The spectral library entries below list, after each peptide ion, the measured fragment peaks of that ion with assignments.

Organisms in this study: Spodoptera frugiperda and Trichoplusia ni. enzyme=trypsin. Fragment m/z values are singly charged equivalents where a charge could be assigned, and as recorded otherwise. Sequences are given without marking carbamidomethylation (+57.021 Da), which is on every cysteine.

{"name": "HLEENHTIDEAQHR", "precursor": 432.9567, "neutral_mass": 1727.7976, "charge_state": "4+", "mz_array": [110.072, 129.066, 129.102, 130.050, 130.087, 133.043, 136.076, 138.066, 143.118, 147.113, 155.082, 155.118, 156.076, 156.593, 158.093, 169.134, 173.129, 175.072, 175.119, 183.113, 185.057, 187.144, 189.087, 201.123, 203.066, 207.116, 212.108, 215.139, 217.082, 221.104, 223.155, 229.118, 249.098, 251.150, 253.093, 276.167, 311.656, 312.179, 362.181, 413.226, 423.213, 440.237, 511.276, 526.313, 605.283, 615.287, 623.280, 640.316, 686.332, 732.341, 755.342, 760.339, 817.365, 843.365, 861.386, 903.393, 928.465, 1018.420, 1071.478, 1089.497, 1155.478, 1218.538, 1265.519, 1266.512], "intensity_array": [100, 3, 19, 5, 5, 8, 4, 3, 3, 6, 4, 3, 3, 4, 4, 3, 4, 8, 35, 5, 3, 11, 4, 7, 4, 5, 5, 4, 4, 6, 15, 5, 8, 20, 6, 12, 4, 19, 6, 25, 11, 11, 8, 8, 3, 3, 7, 5, 14, 7, 10, 8, 4, 8, 10, 11, 3, 9, 10, 16, 18, 4, 4, 6], "ann": ["Imm-H", "", "", "", "", "", "", "", "", "", "", "", "", "y2²⁺", "y1-NH3", "", "", "", "y1", "", "", "internal-TI-CO", "", "internal-ID-CO", "", "", "y3-NH3²⁺", "internal-TI", "", "", "a2", "internal-ID", "", "b2", "", "", "y5-H2O²⁺", "y2", "b3-H2O", "", "y3-NH3", "y3", "y4", "", "", "", "b5", "y5", "", "a6", "y6", "b6", "", "", "b7", "", "", "", "b9-H2O", "b9", "", "b10", "", ""]}
Chance of being right: 0.99

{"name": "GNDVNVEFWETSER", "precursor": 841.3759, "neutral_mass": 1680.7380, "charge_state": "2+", "mz_array": [120.081, 129.103, 133.043, 136.076, 147.113, 155.118, 159.092, 172.072, 173.129, 174.055, 175.119, 182.081, 183.113, 185.056, 187.108, 201.123, 214.119, 227.175, 229.118, 253.118, 254.150, 269.088, 270.073, 272.160, 276.065, 280.129, 287.099, 298.140, 304.165, 329.145, 331.197, 332.161, 341.145, 342.201, 361.154, 363.096, 386.165, 389.149, 399.097, 416.123, 476.180, 483.185, 492.242, 497.258, 529.207, 544.242, 610.342, 621.286, 725.369, 788.432, 807.361, 903.450, 953.480, 954.431, 986.490, 1024.518, 1034.592, 1050.485, 1065.463, 1083.474, 1124.561, 1182.541, 1186.606, 1296.586], "intensity_array": [9, 7, 14, 16, 8, 6, 6, 15, 6, 6, 25, 6, 8, 6, 7, 13, 7, 6, 7, 8, 10, 6, 9, 6, 93, 6, 44, 16, 23, 6, 11, 16, 11, 6, 34, 6, 6, 100, 7, 13, 6, 9, 11, 7, 8, 6, 11, 10, 8, 8, 17, 8, 10, 26, 12, 12, 7, 6, 6, 40, 13, 17, 14, 31], "ann": ["Imm-F", "", "", "", "", "", "Imm-W", "b2", "", "", "y1", "", "", "", "", "", "", "", "", "", "", "b3-H2O", "b3-NH3", "", "", "", "b3", "", "y2", "internal-NDV", "", "", "", "", "", "", "b4", "", "", "", "", "b5-NH3", "y4", "", "", "", "", "y5", "", "", "y6", "", "", "y7", "", "", "", "", "y8-H2O", "y8", "", "y9", "", "y10"]}
Chance of being right: 0.99

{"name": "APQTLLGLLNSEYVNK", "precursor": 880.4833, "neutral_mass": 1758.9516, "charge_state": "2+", "mz_array": [115.087, 129.102, 130.086, 136.076, 141.102, 147.113, 169.097, 185.092, 198.124, 202.082, 209.092, 212.103, 215.139, 226.119, 230.113, 243.145, 244.129, 261.156, 279.145, 283.140, 284.197, 297.156, 309.156, 325.187, 327.166, 331.124, 343.195, 354.177, 360.224, 370.209, 380.145, 380.192, 396.223, 398.202, 412.255, 422.238, 439.263, 440.250, 465.283, 466.263, 483.292, 493.276, 494.187, 511.285, 523.287, 525.343, 553.335, 579.352, 596.376, 606.358, 624.372, 652.330, 681.390, 739.361, 760.351, 794.479, 853.404, 876.445, 966.488, 1079.572, 1136.594, 1249.678, 1362.763, 1463.808], "intensity_array": [14, 31, 9, 26, 39, 17, 29, 7, 12, 9, 7, 11, 7, 100, 10, 14, 17, 72, 14, 7, 10, 18, 72, 11, 58, 9, 13, 9, 29, 8, 9, 43, 9, 37, 8, 21, 7, 25, 9, 16, 36, 30, 11, 24, 43, 7, 12, 9, 10, 10, 10, 9, 8, 22, 9, 8, 30, 7, 32, 13, 79, 50, 15, 18], "ann": ["", "y1-H2O", "y1-NH3", "Imm-Y", "a2", "y1", "b2", "", "internal-PQ-CO", "internal-NS", "", "internal-QT-H2O", "internal-TL", "internal-PQ", "internal-QT", "y2-H2O", "y2-NH3", "y2", "b3-H2O", "", "internal-LLG", "b3", "internal-PQT-H2O", "", "internal-PQT", "internal-NSE", "y3-NH3", "", "y3", "a4", "internal-SEY", "b4-H2O", "", "b4", "", "", "", "internal-PQTL", "", "", "a5", "b5-H2O", "internal-NSEY", "b5", "y4", "", "internal-PQTLL", "", "a6", "b6-H2O", "b6", "y5", "b7", "y6", "", "b8", "y7", "", "y8", "y9", "y10", "y11", "y12", "y13"]}
Chance of being right: 0.99

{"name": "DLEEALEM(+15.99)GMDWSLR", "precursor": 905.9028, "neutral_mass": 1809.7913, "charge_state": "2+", "mz_array": [120.081, 129.102, 130.086, 136.076, 147.113, 157.134, 175.119, 183.112, 185.129, 201.087, 201.123, 213.087, 215.139, 229.118, 231.098, 241.082, 243.134, 259.093, 288.203, 299.125, 300.156, 312.119, 314.172, 330.130, 340.150, 358.162, 372.177, 375.235, 382.162, 384.175, 400.173, 411.188, 425.203, 427.146, 429.201, 443.211, 487.203, 513.216, 530.247, 540.228, 558.241, 561.315, 671.325, 676.342, 807.381, 864.401, 920.421, 947.440, 990.445, 1011.437, 1058.475, 1076.481, 1078.497, 1122.458, 1140.483, 1167.596, 1189.569, 1253.566, 1260.603, 1262.595, 1324.606, 1371.644, 1389.654, 1390.635], "intensity_array": [9, 16, 4, 9, 8, 6, 32, 4, 6, 7, 100, 4, 7, 61, 4, 12, 16, 30, 13, 4, 6, 15, 4, 26, 5, 28, 8, 26, 9, 4, 9, 6, 4, 5, 5, 4, 20, 5, 5, 5, 20, 70, 5, 23, 8, 58, 4, 46, 6, 28, 15, 65, 4, 4, 31, 9, 52, 18, 33, 5, 7, 4, 7, 5], "ann": ["", "", "", "", "", "internal-AL-CO", "y1", "", "internal-AL", "internal-EA", "a2", "", "internal-LE-CO", "b2", "internal-EE-CO", "internal-EE-H2O", "internal-LE", "internal-EE", "y2", "", "", "internal-EEA-H2O", "internal-EAL", "internal-EEA", "b3-H2O", "b3", "internal-LEE", "y3", "", "", "", "", "", "", "", "internal-LEEA", "b4", "", "a5", "b5-H2O", "b5", "y4", "b6", "y5", "y6", "y7", "", "y8-CH4SO", "", "y8", "", "y9-CH4SO", "", "", "y9", "", "y10-CH4SO", "y10", "y11-CH4SO", "", "y11", "", "y12-CH4SO", ""]}
Chance of being right: 0.99

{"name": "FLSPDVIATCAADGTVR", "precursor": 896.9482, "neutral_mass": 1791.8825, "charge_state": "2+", "mz_array": [110.072, 120.081, 129.102, 136.076, 147.113, 157.097, 167.081, 169.097, 172.072, 175.119, 185.092, 185.128, 185.165, 187.108, 201.123, 213.087, 213.159, 215.103, 228.134, 230.113, 233.165, 240.134, 261.160, 267.118, 274.187, 282.108, 284.158, 300.119, 312.155, 348.153, 348.192, 371.192, 381.176, 383.192, 397.246, 399.187, 425.242, 432.257, 468.288, 484.282, 494.261, 496.277, 512.274, 542.258, 547.284, 618.322, 631.339, 641.334, 659.339, 689.358, 832.376, 849.386, 906.415, 950.435, 977.448, 1003.458, 1021.472, 1078.558, 1116.545, 1134.556, 1233.626, 1348.653, 1445.706, 1532.736], "intensity_array": [6, 36, 5, 9, 4, 5, 2, 3, 2, 18, 11, 4, 4, 3, 7, 48, 3, 3, 4, 4, 37, 2, 32, 3, 3, 9, 13, 33, 58, 3, 9, 17, 5, 3, 8, 21, 8, 69, 3, 4, 3, 3, 6, 3, 7, 9, 3, 4, 4, 13, 3, 25, 3, 52, 3, 11, 100, 4, 5, 66, 16, 11, 29, 11], "ann": ["", "Imm-F", "", "", "", "internal-SP-CO", "internal-SP-H2O", "", "", "y1", "internal-SP", "internal-IA", "internal-VI-CO", "internal-DV-CO", "internal-LS", "internal-PD", "internal-VI", "internal-DV", "", "", "a2", "", "b2", "", "y2", "internal-SPD-H2O", "", "internal-SPD", "internal-PDV", "", "b3", "", "", "", "", "internal-SPDV", "internal-PDVI", "y4", "", "", "", "internal-PDVIA", "", "b5-H2O", "y5", "y6", "", "b6-H2O", "b6", "y7", "", "y8", "", "y9", "", "y10-H2O", "y10", "", "y11-H2O", "y11", "y12", "y13", "y14", "y15"]}
Chance of being right: 0.99

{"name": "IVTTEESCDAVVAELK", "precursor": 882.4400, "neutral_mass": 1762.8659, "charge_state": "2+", "mz_array": [110.072, 120.081, 129.102, 130.086, 136.076, 147.113, 157.097, 171.113, 175.108, 185.092, 185.165, 187.144, 201.087, 201.123, 203.103, 213.087, 213.160, 215.139, 221.103, 231.097, 241.082, 243.134, 244.093, 244.165, 249.160, 259.092, 260.197, 285.102, 296.197, 300.155, 310.176, 314.135, 314.207, 330.091, 332.145, 347.101, 360.141, 371.229, 379.235, 389.239, 397.244, 411.204, 434.134, 446.170, 459.134, 460.276, 461.187, 515.188, 533.201, 545.167, 559.345, 644.231, 658.411, 662.242, 716.325, 729.450, 832.350, 844.478, 1004.509, 1091.542, 1220.582, 1349.625, 1450.674, 1551.720], "intensity_array": [5, 4, 17, 16, 11, 25, 6, 5, 12, 31, 100, 8, 5, 12, 21, 7, 69, 6, 6, 17, 4, 5, 7, 8, 4, 8, 31, 7, 14, 9, 9, 19, 17, 11, 7, 5, 8, 14, 5, 11, 9, 4, 7, 6, 8, 41, 6, 5, 8, 7, 40, 4, 12, 5, 5, 17, 4, 12, 17, 36, 27, 15, 11, 11], "ann": ["", "", "y1-H2O", "y1-NH3", "", "y1", "", "internal-AV", "internal-TT-CO", "internal-TT-H2O", "a2", "", "internal-AE", "internal-VT", "internal-TT", "internal-TE-H2O", "b2", "internal-EL-CO", "", "internal-TE", "internal-EE-H2O", "internal-EL", "", "", "", "internal-EE", "y2", "", "b3-H2O", "internal-VAE", "", "internal-TTE-H2O", "b3", "", "internal-TTE", "internal-CDA", "internal-TEE", "y3-H2O", "", "y3", "b4-H2O", "", "internal-SCDA", "internal-CDAV", "", "y4", "internal-TTEE", "", "", "", "y5", "", "y6", "", "", "y7", "", "y8", "y9", "y10", "y11", "y12", "y13", "y14"]}
Chance of being right: 0.99